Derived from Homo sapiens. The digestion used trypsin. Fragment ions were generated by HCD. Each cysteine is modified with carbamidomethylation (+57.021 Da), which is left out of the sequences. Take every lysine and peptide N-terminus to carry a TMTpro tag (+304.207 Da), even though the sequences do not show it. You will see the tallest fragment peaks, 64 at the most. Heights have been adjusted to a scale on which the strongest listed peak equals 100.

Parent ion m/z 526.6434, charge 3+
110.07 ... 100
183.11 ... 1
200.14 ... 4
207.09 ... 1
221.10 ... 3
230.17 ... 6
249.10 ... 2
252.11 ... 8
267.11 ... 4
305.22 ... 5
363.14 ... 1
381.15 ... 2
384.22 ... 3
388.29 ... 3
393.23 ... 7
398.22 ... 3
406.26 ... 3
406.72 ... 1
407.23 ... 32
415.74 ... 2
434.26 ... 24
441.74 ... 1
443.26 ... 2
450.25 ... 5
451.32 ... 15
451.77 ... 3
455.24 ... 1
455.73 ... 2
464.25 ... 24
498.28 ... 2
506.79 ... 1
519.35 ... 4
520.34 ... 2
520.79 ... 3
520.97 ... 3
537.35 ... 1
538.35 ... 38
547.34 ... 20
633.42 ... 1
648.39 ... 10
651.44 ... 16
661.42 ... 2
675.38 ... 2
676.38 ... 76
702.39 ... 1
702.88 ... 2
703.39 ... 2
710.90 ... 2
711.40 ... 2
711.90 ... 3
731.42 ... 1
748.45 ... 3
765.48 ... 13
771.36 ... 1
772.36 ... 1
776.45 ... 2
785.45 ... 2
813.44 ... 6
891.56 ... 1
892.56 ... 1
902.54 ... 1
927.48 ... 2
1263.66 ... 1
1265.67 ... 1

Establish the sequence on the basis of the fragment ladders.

The precursor is at m/z 526.6434, its charge is 3+, and its neutral mass is 1576.908 Da.

From a start of water plus a proton (19.018), the y ions read from the C-terminal end:
y1 451.32: +432.30 = K(+304.21)
y2 538.35: +87.03 = S
y3 651.44: +113.09 = L/I
y4 765.48: +114.04 = N
y5 902.54: +137.06 = H
Last y ion to whole peptide (MH+): 675.38 = a stretch that the mass alone does not identify

b ladder as read from the N-terminus, with a proton (1.007) as the base:
b1 434.26: +433.25 = E with the terminal +304.21
b2 547.34: +113.08 = L/I
b3 676.38: +129.04 = E
b4 813.44: +137.06 = H
b5 927.48: +114.04 = N
Last b ion to MH+ minus water: 632.43 = a stretch that the mass alone does not identify

This spectrum was matched to EIEHNLSK, which has a computed mass of 1576.907 Da. Caveat: nothing in these steps tells L from I.

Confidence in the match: firm, 99%
Assigned peaks: 110.07 -> imm H, 249.10 -> EH-H2O internal, 252.11 -> HN internal, 267.11 -> EH internal, 305.22 -> whole tag, 363.14 -> EHN-H2O internal, 381.15 -> EHN internal, 398.22 -> b4-H2O^2, 406.26 -> a1, 407.23 -> b4^2, 434.26 -> b1, 443.26 -> y5-NH3^2, 451.32 -> y1, 451.77 -> y5^2, 455.24 -> b5-H2O^2, 455.73 -> b5-NH3^2, 464.25 -> b5^2, 519.35 -> a2, 520.34 -> y2-H2O, 520.79 -> b6^2, 520.97 -> p-NH3^3, 538.35 -> y2, 547.34 -> b2, 633.42 -> y3-H2O, 648.39 -> a3, 651.44 -> y3, 676.38 -> b3, 748.45 -> y4-NH3, 765.48 -> y4, 785.45 -> a4, 813.44 -> b4, 902.54 -> y5, 927.48 -> b5